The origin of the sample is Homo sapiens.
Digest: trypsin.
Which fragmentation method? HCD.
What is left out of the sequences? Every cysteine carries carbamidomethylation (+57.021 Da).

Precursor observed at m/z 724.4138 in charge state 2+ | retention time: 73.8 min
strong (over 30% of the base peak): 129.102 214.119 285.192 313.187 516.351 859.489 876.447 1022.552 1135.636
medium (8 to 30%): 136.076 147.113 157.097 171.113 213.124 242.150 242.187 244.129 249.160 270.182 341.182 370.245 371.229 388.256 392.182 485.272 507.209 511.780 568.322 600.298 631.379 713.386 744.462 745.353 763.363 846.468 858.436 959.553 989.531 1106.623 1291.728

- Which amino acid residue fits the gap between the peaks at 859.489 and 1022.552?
  Gap: 163.063 | Match: tyrosine (Y) | Residue mass: 163.063

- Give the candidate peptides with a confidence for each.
  (carb)-LGVLYDLDKQIK
Estimated probability: 99%
Alternative assignments: none

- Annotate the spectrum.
  129.102,a1
136.076,imm(Y)
147.113,y1
157.097,b1
214.119,b2
242.150,QI internal
242.187,y2-H2O
244.129,DK internal
270.182,GVL internal
285.192,a3
313.187,b3
370.245,y3-H2O
371.229,y3-NH3
388.256,y3
392.182,LYD internal
485.272,LDKQ internal
507.209,YDLD internal
511.780,y8++
516.351,y4
568.322,y9++
631.379,y5
744.462,y6
859.489,y7
1022.552,y8
1135.636,y9
1291.728,y11

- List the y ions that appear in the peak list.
  y1, y3, y4, y5, y6, y7, y8, y9 and y11.

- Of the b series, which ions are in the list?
  b1, b2 and b3.

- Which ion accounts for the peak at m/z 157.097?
  The ion at m/z 157.097 is b1, corresponding to the first residue (L), charge 1+.